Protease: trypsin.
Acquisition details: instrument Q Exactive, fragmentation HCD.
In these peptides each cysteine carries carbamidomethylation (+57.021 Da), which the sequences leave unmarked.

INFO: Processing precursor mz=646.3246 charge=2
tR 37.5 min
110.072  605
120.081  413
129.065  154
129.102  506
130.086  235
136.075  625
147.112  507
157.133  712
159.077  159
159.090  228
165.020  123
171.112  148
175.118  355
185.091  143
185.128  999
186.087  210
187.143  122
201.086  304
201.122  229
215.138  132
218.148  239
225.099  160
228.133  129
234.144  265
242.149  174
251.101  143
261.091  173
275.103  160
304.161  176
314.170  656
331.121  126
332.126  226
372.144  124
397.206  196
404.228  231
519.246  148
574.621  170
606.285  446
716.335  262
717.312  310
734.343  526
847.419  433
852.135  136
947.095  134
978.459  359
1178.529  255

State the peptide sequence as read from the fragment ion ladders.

Given a precursor m/z of 646.3246 and a charge of 2+, the neutral mass equals 1290.635 Da.

Series: y; read from: C-terminus; start: water plus a proton (19.018):
y1 147.112: +128.094 = K
y2 218.148: +71.036 = A
y3 404.228: +186.080 = W
y4 519.246: +115.018 = D
y5 606.285: +87.039 = S
y6 734.343: +128.058 = Q
y7 847.419: +113.076 = L/I
y8 978.459: +131.040 = M
y10 1178.529: +200.070 = maybe A + E; order not shown
The whole peptide (MH+) lies 113.11 above the last y ion, matching L/I

For the b series, read from the N-terminus and start from a proton (1.007):
b2 185.128: +184.121 = maybe A + L/I; order not shown
b3 314.170: +129.042 = E

Given the precursor mass, the b ion at 185.128 and the y ion at 1178.529 break bonds that are 71.01 apart: A

Peptide match IAEMIQSDWAK; calc. mass 1290.628 Da. These steps cannot tell L from I.

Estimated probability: 99%
Matched peaks: {"129.102": "y1-H2O", "130.086": "y1-NH3", "147.112": "y1", "157.133": "a2", "159.090": "immonium W", "185.128": "b2", "201.086": "int(AE)", "201.122": "y2-NH3", "218.148": "y2", "242.149": "int(IQ)", "261.091": "int(EM)", "314.170": "b3", "331.121": "int(QSD)", "332.126": "int(AEM)", "404.228": "y3", "519.246": "y4", "606.285": "y5", "716.335": "y6-H2O", "717.312": "y6-NH3", "734.343": "y6", "847.419": "y7", "978.459": "y8", "1178.529": "y10"}